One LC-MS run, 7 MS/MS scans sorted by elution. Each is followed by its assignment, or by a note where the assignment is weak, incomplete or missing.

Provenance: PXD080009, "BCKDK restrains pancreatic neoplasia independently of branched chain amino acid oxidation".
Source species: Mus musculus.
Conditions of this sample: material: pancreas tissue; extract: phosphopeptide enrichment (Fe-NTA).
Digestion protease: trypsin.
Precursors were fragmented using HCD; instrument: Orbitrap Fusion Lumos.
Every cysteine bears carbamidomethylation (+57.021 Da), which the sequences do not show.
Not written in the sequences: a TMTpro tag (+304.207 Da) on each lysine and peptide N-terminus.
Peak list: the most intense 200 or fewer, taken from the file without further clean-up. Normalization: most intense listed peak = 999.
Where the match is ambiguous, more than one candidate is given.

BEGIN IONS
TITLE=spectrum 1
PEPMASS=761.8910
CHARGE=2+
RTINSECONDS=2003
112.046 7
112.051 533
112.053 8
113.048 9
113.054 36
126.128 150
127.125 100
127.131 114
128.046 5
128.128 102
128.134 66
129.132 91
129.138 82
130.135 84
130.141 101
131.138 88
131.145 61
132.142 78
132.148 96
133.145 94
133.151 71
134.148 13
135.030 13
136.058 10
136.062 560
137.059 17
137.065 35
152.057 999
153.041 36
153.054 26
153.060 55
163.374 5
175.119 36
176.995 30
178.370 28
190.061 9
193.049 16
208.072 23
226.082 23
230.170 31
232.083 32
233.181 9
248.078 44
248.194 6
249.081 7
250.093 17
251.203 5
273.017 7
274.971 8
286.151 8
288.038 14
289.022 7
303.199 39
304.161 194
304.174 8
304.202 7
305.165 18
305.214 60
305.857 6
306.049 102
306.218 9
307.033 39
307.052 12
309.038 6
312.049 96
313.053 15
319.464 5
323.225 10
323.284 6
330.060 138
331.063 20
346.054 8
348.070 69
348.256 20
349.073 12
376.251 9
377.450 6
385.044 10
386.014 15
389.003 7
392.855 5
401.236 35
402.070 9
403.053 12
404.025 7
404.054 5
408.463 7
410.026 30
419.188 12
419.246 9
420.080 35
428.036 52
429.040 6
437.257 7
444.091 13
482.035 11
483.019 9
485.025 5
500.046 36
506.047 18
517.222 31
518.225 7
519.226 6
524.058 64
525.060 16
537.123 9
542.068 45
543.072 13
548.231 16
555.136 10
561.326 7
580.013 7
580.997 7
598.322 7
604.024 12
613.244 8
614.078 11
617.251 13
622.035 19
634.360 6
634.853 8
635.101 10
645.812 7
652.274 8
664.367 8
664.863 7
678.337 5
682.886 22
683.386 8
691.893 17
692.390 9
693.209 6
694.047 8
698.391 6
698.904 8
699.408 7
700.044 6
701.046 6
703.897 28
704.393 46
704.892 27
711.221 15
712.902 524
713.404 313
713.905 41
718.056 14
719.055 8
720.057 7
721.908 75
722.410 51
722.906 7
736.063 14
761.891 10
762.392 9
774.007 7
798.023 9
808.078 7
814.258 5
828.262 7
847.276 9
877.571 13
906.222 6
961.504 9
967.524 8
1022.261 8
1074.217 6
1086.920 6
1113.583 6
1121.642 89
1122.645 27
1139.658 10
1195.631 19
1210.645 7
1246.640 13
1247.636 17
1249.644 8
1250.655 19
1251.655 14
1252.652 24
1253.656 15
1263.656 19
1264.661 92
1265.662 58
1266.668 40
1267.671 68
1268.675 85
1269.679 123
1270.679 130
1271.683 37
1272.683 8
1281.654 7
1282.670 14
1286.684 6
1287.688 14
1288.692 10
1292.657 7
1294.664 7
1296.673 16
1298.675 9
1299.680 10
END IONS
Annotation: 175.119 y1, 304.161 y2, 419.188 y3, 548.231 y4, 376.251 b1, 286.151 y2-18, 617.251 y5-98, 877.571 b3-98, 1121.642 b5-98, 561.326 b5-98^2+, 348.256 a1, 712.902 p-98^2+, 761.891 p^2+, 305.214 intact tag, 126.128 reporter, 127.125 reporter, 127.131 reporter, 128.128 reporter, 128.134 reporter, 129.132 reporter, 129.138 reporter, 130.135 reporter, 130.141 reporter, 131.138 reporter, 131.145 reporter, 132.142 reporter, 132.148 reporter, 133.145 reporter, 133.151 reporter, 134.148 reporter, 305.165 y2 isotope, 306.218 intact tag isotope, 713.404 p-98^2+ isotope, 713.905 p-98^2+ 2nd isotope, 762.392 p^2+ isotope, 1122.645 b5-98 isotope
Assignment: AKS[Phospho]EDER (80%) / anything else (20%)

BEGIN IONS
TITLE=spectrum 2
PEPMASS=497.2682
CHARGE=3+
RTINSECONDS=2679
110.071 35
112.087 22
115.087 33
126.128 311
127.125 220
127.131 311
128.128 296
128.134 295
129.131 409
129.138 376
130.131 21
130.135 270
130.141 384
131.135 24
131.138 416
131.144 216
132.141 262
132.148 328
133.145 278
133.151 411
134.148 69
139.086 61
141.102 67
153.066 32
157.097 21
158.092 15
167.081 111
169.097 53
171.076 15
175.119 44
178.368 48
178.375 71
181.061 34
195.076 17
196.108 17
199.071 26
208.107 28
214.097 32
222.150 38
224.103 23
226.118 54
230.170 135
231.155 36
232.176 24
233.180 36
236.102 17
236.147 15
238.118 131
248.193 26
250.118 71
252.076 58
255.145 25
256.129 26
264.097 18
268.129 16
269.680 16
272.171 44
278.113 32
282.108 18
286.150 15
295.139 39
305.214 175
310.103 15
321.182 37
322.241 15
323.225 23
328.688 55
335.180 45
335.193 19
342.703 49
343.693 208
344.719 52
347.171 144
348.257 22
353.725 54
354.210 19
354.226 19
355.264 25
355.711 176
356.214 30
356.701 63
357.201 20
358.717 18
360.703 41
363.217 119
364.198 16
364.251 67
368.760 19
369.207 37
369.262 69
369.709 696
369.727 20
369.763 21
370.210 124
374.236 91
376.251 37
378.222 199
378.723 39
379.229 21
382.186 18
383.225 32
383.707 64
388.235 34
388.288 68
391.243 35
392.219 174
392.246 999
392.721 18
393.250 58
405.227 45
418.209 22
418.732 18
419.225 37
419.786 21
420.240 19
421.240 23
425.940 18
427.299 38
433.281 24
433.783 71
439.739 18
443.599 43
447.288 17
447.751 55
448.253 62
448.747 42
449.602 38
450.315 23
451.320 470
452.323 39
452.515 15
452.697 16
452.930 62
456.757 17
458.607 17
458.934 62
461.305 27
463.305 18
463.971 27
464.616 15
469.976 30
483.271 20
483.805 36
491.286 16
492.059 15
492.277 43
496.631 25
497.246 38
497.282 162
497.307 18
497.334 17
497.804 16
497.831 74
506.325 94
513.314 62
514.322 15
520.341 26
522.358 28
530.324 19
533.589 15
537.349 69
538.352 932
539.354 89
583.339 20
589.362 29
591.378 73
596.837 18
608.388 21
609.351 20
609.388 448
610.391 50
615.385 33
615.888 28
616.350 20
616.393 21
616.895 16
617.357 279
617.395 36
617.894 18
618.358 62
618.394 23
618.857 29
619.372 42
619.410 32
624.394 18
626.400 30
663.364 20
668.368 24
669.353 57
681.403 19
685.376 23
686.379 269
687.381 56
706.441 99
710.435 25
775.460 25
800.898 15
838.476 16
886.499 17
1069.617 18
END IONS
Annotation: 451.320 y1, 538.352 y2, 269.680 y2^2+, 609.388 y3, 706.441 y4, 353.725 y4^2+, 392.246 b1, 617.357 b3, 520.341 y2-18, 591.378 y3-18, 344.719 y4-18^2+, 775.460 y5-98, 388.235 y5-98^2+, 686.379 b4-98, 364.251 a1, 461.305 a2, 589.362 a3, 141.102 PA-28 internal, 169.097 PA internal, 226.118 PQ internal, 238.118 PAS-18 internal, 256.129 PAS internal, 305.214 intact tag, 126.128 reporter, 127.125 reporter, 127.131 reporter, 128.128 reporter, 128.134 reporter, 129.131 reporter, 129.138 reporter, 130.131 reporter, 130.135 reporter, 130.141 reporter, 131.135 reporter, 131.138 reporter, 131.144 reporter, 132.141 reporter, 132.148 reporter, 133.145 reporter, 133.151 reporter, 134.148 reporter, 354.226 y4^2+ isotope, 393.250 b1 isotope, 452.323 y1 isotope, 539.354 y2 isotope, 610.391 y3 isotope, 618.358 b3 isotope, 687.381 b4-98 isotope
Assignment: SPQS[Phospho]PASK (95%)
Chemical formula: C49[13C]14H107N12[15N]4O22P
Monoisotopic mass: 1488.7835 Da
Precursor mass error: -0.5 ppm
Share of listed intensity explained: 59%
Organism: Mus musculus

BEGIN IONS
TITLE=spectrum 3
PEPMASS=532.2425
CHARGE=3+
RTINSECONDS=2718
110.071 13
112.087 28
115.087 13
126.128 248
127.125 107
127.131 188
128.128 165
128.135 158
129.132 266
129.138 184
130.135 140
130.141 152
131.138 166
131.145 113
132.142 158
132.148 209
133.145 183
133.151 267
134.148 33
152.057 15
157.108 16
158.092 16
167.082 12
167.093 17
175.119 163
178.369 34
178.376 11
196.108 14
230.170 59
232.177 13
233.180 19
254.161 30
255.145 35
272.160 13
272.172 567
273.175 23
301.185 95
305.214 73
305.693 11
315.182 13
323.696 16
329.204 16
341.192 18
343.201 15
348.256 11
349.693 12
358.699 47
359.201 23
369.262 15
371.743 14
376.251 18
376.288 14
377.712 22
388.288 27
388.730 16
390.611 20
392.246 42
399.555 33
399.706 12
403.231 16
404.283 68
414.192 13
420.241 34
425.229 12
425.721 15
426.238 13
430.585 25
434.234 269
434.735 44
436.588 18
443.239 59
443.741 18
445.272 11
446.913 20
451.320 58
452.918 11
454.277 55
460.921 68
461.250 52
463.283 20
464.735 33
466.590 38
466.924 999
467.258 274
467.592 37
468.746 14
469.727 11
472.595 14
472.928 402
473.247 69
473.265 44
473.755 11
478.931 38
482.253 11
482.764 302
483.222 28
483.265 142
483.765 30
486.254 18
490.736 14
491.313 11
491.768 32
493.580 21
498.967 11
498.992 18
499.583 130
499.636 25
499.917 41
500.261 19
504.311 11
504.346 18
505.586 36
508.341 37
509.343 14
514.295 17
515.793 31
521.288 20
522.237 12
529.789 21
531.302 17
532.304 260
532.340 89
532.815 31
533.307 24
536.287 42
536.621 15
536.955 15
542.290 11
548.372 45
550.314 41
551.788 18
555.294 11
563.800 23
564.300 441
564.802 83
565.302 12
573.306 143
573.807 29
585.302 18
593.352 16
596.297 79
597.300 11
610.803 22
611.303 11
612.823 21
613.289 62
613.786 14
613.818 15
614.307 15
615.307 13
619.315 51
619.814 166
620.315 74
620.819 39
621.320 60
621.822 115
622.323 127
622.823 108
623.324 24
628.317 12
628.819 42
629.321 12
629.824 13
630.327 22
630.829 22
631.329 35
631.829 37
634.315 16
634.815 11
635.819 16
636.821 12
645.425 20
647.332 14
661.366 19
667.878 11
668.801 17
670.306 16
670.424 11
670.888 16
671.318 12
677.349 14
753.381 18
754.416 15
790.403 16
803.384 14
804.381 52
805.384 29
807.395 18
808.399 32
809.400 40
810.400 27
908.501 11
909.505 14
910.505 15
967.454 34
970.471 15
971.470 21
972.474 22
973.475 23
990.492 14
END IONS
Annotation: 175.119 y1, 272.172 y2, 483.222 y7^2+, 392.246 b1, 463.283 b2, 522.237 b6^2+, 157.108 y1-18, 158.092 y1-17, 254.161 y2-18, 255.145 y2-17, 341.192 y3-98, 454.277 y4-98, 305.693 y5-98^2+, 434.234 y7-98^2+, 445.272 b2-18, 473.247 b6-98^2+, 529.789 b7-98^2+, 613.289 b8-98^2+, 499.583 p-98^3+, 414.192 PCR internal, 112.087 Imm-R-17, 305.214 intact tag, 126.128 reporter, 127.125 reporter, 127.131 reporter, 128.128 reporter, 128.135 reporter, 129.132 reporter, 129.138 reporter, 130.135 reporter, 130.141 reporter, 131.138 reporter, 131.145 reporter, 132.142 reporter, 132.148 reporter, 133.145 reporter, 133.151 reporter, 134.148 reporter, 273.175 y2 isotope, 434.735 y7-98^2+ isotope, 499.917 p-98^3+ isotope, 613.786 b8-98^2+ isotope
Assignment: SAS[Phospho]PCRLS[Phospho]PR (95%)
Chemical formula: C53[13C]7H106N18[15N]2O24P2S
Monoisotopic mass: 1593.7060 Da
Precursor mass error: -0.2 ppm
Share of listed intensity explained: 39%
Organism: Mus musculus

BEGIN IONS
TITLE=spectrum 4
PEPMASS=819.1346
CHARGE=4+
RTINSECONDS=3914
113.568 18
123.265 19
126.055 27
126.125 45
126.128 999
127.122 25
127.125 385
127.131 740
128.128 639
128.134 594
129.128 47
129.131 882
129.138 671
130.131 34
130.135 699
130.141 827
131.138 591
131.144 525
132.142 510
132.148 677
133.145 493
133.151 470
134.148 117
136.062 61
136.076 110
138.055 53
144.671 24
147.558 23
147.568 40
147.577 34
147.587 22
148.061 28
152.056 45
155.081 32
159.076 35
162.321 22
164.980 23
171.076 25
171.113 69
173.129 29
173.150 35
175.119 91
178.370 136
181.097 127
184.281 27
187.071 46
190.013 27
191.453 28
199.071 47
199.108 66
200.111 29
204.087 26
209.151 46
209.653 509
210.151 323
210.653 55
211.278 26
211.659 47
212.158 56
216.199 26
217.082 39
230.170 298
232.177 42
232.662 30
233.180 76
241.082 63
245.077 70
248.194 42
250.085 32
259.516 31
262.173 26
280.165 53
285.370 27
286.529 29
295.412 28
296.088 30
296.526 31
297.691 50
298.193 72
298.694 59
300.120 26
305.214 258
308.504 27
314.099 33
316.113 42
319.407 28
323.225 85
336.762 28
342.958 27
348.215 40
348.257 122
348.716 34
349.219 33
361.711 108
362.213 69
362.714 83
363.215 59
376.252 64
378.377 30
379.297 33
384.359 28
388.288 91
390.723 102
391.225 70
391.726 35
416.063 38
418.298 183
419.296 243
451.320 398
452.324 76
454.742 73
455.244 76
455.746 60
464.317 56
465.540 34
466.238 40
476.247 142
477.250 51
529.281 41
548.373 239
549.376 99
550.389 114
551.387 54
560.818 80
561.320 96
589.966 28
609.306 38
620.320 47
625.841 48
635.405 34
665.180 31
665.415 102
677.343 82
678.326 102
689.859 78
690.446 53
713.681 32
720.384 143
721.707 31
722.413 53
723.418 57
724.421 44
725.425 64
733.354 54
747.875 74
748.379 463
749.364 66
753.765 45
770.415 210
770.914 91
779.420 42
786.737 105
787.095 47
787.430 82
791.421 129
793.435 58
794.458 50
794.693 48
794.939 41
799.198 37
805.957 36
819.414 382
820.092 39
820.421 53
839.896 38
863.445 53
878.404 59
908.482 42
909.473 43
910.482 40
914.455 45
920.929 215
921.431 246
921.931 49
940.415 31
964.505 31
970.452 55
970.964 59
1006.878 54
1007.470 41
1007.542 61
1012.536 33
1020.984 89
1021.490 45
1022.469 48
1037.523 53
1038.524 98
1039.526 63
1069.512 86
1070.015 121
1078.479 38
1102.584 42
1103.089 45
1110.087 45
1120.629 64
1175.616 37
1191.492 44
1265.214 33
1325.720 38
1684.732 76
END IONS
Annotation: -
Assignment: no confident match

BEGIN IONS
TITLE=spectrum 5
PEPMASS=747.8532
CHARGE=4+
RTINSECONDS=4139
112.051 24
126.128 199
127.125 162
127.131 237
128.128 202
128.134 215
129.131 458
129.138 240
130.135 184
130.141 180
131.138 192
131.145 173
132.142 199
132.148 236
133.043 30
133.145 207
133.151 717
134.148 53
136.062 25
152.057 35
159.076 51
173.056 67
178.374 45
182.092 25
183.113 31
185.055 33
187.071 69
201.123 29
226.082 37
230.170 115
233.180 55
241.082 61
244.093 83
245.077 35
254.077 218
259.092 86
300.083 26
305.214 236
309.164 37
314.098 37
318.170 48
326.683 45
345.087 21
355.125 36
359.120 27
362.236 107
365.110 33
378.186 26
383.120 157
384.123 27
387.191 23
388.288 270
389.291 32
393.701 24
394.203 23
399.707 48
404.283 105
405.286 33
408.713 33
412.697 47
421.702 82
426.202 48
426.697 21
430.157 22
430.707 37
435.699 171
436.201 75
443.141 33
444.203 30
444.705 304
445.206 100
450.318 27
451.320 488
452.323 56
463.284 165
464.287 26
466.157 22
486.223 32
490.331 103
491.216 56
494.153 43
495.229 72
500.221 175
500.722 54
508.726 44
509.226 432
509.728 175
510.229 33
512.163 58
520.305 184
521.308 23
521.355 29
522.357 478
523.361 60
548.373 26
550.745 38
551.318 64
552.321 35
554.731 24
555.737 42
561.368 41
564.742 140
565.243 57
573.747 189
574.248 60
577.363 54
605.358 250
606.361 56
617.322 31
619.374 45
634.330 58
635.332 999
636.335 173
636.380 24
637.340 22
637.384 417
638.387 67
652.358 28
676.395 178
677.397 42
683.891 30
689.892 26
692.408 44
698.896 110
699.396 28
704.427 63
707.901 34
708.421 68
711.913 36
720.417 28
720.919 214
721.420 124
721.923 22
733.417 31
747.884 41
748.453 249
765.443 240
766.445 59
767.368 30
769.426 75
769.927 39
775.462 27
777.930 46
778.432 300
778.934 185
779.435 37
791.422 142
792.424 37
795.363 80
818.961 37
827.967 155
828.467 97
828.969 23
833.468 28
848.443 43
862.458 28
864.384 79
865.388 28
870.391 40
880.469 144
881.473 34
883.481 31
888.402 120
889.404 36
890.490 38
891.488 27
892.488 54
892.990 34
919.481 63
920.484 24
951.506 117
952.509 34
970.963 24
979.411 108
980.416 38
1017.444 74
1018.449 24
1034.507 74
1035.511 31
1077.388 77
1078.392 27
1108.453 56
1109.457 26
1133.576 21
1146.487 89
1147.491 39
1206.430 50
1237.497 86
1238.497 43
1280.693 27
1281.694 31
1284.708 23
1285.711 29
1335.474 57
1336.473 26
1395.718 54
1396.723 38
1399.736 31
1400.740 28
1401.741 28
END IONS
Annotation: -
Assignment: none found

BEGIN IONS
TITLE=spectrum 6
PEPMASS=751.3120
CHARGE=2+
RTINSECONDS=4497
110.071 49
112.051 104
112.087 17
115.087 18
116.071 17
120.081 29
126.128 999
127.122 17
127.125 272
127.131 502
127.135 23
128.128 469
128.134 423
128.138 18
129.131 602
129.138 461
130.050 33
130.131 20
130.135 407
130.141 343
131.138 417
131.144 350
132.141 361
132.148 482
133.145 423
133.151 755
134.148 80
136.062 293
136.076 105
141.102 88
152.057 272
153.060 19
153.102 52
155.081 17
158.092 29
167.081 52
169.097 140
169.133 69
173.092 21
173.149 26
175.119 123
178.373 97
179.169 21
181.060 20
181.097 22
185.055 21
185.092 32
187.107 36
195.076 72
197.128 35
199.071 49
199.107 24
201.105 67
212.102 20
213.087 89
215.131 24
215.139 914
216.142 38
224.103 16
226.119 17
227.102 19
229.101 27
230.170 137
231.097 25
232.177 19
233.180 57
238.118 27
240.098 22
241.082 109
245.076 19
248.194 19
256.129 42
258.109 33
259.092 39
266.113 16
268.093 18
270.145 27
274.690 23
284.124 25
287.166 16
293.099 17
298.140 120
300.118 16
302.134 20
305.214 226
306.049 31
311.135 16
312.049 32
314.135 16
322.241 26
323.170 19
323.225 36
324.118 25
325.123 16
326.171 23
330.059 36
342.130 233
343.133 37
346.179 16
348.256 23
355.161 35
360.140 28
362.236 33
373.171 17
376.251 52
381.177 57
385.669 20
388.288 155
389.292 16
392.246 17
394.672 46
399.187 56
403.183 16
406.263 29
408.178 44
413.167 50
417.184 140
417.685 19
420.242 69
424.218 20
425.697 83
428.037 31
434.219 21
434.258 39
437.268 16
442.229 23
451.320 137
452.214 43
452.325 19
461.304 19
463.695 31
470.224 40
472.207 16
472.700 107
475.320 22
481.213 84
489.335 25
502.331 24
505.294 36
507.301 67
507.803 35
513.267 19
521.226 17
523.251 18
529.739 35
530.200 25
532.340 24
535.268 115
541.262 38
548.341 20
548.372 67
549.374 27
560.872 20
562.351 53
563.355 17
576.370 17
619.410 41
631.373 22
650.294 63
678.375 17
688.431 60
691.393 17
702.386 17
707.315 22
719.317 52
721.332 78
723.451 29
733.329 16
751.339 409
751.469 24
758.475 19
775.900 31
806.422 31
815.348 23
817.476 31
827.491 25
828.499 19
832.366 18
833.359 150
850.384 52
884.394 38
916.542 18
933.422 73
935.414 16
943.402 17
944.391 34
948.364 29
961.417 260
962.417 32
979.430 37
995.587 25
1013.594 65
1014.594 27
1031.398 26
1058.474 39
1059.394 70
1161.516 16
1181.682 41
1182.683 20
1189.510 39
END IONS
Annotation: -
Assignment: not identified

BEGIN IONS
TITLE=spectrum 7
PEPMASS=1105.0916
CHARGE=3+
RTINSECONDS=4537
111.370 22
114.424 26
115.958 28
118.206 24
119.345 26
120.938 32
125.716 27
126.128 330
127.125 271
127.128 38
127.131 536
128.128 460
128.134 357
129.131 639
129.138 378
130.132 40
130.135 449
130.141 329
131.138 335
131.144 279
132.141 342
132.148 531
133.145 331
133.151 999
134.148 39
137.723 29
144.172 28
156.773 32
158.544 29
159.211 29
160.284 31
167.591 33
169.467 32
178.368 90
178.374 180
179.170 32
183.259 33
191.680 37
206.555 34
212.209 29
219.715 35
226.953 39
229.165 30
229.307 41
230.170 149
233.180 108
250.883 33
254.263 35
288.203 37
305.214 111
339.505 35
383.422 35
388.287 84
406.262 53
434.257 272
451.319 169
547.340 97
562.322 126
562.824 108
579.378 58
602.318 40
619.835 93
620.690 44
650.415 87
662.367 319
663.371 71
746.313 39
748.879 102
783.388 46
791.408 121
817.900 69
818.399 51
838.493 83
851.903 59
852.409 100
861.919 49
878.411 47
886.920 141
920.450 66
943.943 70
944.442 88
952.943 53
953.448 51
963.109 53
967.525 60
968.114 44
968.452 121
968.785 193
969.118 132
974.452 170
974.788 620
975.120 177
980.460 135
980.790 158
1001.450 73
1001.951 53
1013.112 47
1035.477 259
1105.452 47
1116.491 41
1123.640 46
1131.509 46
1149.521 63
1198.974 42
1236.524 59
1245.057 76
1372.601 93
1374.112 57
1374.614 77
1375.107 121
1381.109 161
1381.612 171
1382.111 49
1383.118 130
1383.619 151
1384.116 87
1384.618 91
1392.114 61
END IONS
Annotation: -
Assignment: unknown